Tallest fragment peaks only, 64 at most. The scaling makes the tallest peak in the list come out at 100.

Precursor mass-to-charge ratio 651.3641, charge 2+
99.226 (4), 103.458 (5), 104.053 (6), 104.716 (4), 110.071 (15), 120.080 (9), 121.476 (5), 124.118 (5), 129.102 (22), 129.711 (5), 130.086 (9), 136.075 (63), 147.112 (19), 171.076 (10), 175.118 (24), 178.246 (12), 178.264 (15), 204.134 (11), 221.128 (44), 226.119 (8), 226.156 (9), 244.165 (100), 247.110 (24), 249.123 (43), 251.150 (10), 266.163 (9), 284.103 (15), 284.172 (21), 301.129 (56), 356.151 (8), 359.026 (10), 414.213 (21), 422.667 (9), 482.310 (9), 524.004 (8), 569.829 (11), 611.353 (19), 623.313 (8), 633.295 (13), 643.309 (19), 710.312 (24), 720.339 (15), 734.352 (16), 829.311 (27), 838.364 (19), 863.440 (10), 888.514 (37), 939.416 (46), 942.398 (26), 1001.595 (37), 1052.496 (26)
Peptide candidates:
1. YHIGTAVLTAAGK, probability 0.99
Formula: C59H96N16O17; Calculated monoisotopic mass: 1300.7139 Da; Precursor error: -0.2 ppm; Cleavages seen: 6 of 12; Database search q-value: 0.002; Measured neutral mass: 1300.714 Da
Marked peaks:
99.226 4 ?
103.458 5 ?
104.053 6 ?
104.716 4 ?
110.071 15 Imm-H
120.080 9 ?
121.476 5 ?
124.118 5 ?
129.102 22 y1-H2O
129.711 5 ?
130.086 9 y1-NH3
136.075 63 Imm-Y
147.112 19 y1
171.076 10 ?
175.118 24 ?
178.246 12 ?
178.264 15 ?
204.134 11 y2
221.128 44 ?
226.119 8 ?
226.156 9 ?
244.165 100 ?
247.110 24 ?
249.123 43 ?
251.150 10 ?
266.163 9 ?
284.103 15 ?
284.172 21 ?
301.129 56 b2
356.151 8 ?
359.026 10 ?
414.213 21 b3
422.667 9 ?
482.310 9 ?
524.004 8 ?
569.829 11 y12^2
611.353 19 ?
623.313 8 ?
633.295 13 ?
643.309 19 b6
710.312 24 ?
720.339 15 ?
734.352 16 ?
829.311 27 ?
838.364 19 ?
863.440 10 ?
888.514 37 y10
939.416 46 ?
942.398 26 ?
1001.595 37 y11
1052.496 26 ?

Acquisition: Experimental condition: organism: Saccharomyces cerevisiae. The protein sample was treated with trypsin for digestion. Fragment ions were generated by HCD.